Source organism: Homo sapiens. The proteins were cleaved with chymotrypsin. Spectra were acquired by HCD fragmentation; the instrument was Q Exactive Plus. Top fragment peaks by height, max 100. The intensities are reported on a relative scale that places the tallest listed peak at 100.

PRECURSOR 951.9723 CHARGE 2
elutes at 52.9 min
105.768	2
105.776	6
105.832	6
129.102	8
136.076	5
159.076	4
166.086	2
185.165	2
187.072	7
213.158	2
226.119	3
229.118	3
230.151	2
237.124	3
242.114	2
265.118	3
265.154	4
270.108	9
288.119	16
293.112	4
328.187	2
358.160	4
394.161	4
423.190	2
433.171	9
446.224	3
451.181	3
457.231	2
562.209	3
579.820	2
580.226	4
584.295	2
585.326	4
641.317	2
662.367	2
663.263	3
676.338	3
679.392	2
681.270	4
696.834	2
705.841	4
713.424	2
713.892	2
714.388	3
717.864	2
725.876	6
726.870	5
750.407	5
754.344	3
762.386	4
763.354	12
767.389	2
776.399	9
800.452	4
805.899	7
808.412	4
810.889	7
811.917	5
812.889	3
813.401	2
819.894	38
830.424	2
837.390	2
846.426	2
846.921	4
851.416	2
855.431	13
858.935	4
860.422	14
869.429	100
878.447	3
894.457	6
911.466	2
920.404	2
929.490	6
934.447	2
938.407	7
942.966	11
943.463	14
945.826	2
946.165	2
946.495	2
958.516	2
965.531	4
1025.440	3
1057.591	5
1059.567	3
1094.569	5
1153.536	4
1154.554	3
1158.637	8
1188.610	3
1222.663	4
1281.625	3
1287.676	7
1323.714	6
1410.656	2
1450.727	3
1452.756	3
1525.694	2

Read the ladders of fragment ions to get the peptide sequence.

Converting the precursor at m/z 951.9723 (2+) to neutral mass gives 1901.930 Da.

Beginning at water plus a proton (19.018), read the y ions from the C-terminus:
y1 166.086: +147.068 = F
y2 265.154: +99.068 = V
y? 750.407: +485.253 = an unassigned stretch
y? 965.531: +215.124 = a gap consistent with K + S
y? 1094.569: +129.038 = E
y? 1222.663: +128.094 = K
y? 1323.714: +101.051 = T
y? 1452.756: +129.042 = E
What is left from the last y ion to MH+: 450.18 = an unassigned stretch

b series, read from the N-terminus, beginning at a proton (1.007):
b? 187.072: +186.065 = a gap consistent with W, or A + D, or E + G
b? 288.119: +101.047 = T
b? 451.181: +163.062 = Y
b? 580.226: +129.045 = E
b? 681.270: +101.044 = T
b? 938.407: +257.137 = a gap consistent with E + K, or R + T
b? 1025.440: +87.033 = S
b? 1153.536: +128.096 = K
b? 1281.625: +128.089 = K
b? 1410.656: +129.031 = E
b? 1525.694: +115.038 = D
Mass difference, last b ion to MH+ minus H2O: 359.23 = an unassigned stretch

The complement of y 265.154 lies 113.10 from b 1525.694: L/I

Result: <gap 186.065>TYETKESKKEDLVF, incomplete where a mass is shown. Read L as L or I.

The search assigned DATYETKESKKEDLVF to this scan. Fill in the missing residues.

- DA: calculated 186.064, observed 186.065
Calculated mass 1901.926 Da; observed 1901.930 Da.

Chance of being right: 99%
Marked peaks:
166.086  y1
265.154  y2
750.407  y6
965.531  y8
1094.569  y9
1222.663  y10
1323.714  y11
662.367  y11^2
1452.756  y12
808.412  y13^2
858.935  y14^2
894.457  y15^2
187.072  b2
288.119  b3
451.181  b4
580.226  b5
681.270  b6
938.407  b8
1025.440  b9
1153.536  b10
1281.625  b11
641.317  b11^2
1410.656  b12
705.841  b12^2
1525.694  b13
763.354  b13^2
819.894  b14^2
869.429  b15^2
270.108  b3-18
433.171  b4-18
562.209  b5-18
663.263  b6-18
920.404  b8-18
696.834  b12-18^2
754.344  b13-18^2
810.889  b14-18^2
860.422  b15-18^2
159.076  a2
942.966  parent-18^2
943.463  parent-17^2
185.165  int. LV-28
213.158  int. LV
229.118  int. DL
230.151  int. TK
237.124  int. TY-28
265.118  int. TY
293.112  int. YE
328.187  int. DLV
358.160  int. EDL
394.161  int. TYE
446.224  int. TKES
457.231  int. EDLV
136.076  imm Y